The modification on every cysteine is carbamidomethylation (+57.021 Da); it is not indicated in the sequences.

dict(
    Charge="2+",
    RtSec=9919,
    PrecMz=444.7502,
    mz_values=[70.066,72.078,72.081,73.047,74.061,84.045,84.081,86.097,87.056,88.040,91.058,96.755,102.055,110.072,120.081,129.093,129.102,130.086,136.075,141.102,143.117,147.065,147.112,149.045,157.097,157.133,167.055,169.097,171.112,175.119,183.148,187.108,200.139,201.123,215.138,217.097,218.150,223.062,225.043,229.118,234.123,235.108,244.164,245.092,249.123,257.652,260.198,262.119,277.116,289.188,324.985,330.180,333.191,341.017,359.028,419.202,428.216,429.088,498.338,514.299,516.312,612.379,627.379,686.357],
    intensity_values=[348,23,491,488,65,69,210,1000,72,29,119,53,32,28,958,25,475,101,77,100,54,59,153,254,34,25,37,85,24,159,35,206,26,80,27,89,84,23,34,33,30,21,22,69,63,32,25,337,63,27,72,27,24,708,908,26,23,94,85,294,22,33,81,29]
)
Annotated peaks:
175.119 y1 +R
514.299 y4 +PIE
257.652 y4^2
627.379 y5 +L
262.119 b2 +FN
245.092 b2-NH3
234.123 a2
70.066 imm. P
84.045 imm. E-H2O
86.097 imm. L/I
87.056 imm. N
102.055 imm. E
120.081 imm. F
Best candidate: FNLPIER
Estimated probability: 0.70
Other contenders: anything else 0.30

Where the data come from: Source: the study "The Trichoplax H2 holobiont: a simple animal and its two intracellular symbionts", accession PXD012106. Origin (species): Trichoplax sp. H2. Conditions of this sample: material: whole animals. The protease used was trypsin. These are HCD spectra acquired on Q Exactive.